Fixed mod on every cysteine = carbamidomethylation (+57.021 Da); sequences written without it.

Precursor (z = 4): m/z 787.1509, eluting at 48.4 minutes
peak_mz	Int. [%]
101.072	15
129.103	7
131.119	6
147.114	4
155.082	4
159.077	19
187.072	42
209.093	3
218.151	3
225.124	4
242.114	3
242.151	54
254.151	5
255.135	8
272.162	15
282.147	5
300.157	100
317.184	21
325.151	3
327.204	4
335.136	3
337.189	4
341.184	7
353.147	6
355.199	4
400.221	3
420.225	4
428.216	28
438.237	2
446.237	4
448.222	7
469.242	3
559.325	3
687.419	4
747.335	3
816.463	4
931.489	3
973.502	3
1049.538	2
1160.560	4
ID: DAIQPGSINYDLLKTENLNDDEKLNNAK (probable, 90%)
Precursor error: +5.4 ppm
Neutral mass: 3144.574 Da
Fragment annotation:
101.072	Q immonium
129.103	y1-H2O
147.114	y1
155.082	int PG
159.077	a2
187.072	b2
218.151	y2
242.114	int PGS
242.151	int IQ
272.162	a3
282.147	b3-H2O
300.157	b3
355.199	int PGSI
400.221	y7-NH3^2
428.216	b4
446.237	y4
469.242	int PGSIN
559.325	y5
687.419	y6
816.463	y7
931.489	y8
1160.560	y10

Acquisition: Species: Homo sapiens. Conditions of this sample: clinical group: histologically normal; time: adult; material: B cells; extract: basic reversed-phase peptide fractionation; method: basic reversed-phase fractionation, LTQ Orbitrap Velos; fraction: 28. The fragmentation method was HCD.